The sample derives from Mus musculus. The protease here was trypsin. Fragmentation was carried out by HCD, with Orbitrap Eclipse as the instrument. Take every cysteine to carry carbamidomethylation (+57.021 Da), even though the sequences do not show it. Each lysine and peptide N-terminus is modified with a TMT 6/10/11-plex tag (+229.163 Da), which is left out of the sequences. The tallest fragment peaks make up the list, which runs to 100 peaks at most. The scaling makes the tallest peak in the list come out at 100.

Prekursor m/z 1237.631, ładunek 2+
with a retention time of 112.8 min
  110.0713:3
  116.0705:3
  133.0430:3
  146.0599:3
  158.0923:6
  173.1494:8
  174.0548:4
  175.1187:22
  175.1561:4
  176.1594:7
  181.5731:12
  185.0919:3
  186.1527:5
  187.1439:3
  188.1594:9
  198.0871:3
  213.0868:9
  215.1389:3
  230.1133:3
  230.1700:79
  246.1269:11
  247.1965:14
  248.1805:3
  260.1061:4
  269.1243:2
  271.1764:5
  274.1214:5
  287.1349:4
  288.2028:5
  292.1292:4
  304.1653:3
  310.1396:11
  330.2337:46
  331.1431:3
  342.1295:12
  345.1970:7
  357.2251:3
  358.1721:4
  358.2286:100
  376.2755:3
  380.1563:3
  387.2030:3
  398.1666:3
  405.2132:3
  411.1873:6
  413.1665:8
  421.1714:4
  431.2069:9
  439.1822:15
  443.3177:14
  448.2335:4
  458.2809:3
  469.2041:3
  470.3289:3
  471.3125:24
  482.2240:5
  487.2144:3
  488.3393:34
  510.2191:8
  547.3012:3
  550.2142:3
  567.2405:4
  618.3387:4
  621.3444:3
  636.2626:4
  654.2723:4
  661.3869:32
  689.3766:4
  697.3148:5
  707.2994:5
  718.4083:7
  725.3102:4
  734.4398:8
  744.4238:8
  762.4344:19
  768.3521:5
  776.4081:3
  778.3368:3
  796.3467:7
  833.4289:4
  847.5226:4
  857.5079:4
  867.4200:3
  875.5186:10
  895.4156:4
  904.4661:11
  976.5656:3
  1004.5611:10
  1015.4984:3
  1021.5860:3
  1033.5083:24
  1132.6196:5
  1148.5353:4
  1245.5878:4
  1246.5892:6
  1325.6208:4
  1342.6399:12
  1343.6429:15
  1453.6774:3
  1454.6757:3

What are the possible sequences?
  QIW[+3.9949]TLEQPPDEAGSAAVCLR, probability 90%

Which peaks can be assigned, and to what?
358.2286: b1
230.1700: intact tag
330.2337: a1
661.3869: b3
1033.5083: y10
471.3125: b2
175.1187: y1
762.4344: b4
1343.6429: y13 iso1
439.1822: internal PPDE
443.3177: a2
1342.6399: y13
342.1295: internal PDE
904.4661: y9
310.1396: internal PPD
246.1269: internal CL-CO
875.5186: b5
1004.5611: b6
213.0868: internal PD
431.2069: y3-NH3
413.1665: internal PDEA
510.2191: internal PPDEA
744.4238: b4-H2O
734.4398: a4
1246.5892: y12 iso1
158.0923: y1-NH3
288.2028: y2
274.1214: internal CL
1132.6196: b7
271.1764: y2-NH3
847.5226: a5
1245.5878: y12
448.2335: y3
260.1061: internal VC
567.2405: internal PPDEAG
1148.5353: y11
287.1349: internal AGSA
689.3766: y6
1325.6208: y13-NH3
618.3387: y5
292.1292: internal W[+3.9949]T
833.4289: y8
857.5079: b5-H2O
331.1431: internal AVC
547.3012: y4
1454.6757: y14-NH3 iso1
1015.4984: y10-H2O
405.2132: internal IW[+3.9949]T
133.0430: immonium C(cam)
1453.6774: y14-NH3
187.1439: internal TL-CO
304.1653: internal IW[+3.9949]
387.2030: internal IW[+3.9949]T-H2O
215.1389: internal TL
185.0919: internal PD-CO
230.1133: internal SAA
776.4081: y7
976.5656: a6

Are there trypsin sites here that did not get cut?
None present.

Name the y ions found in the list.
y1, y2, y3, y4, y5, y6, y7, y8, y9, y10, y11, y12 and y13.

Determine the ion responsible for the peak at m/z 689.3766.
The annotation at m/z 689.3766 is y6, which stands for the last 6 residues (AAVCLR), charge 1+.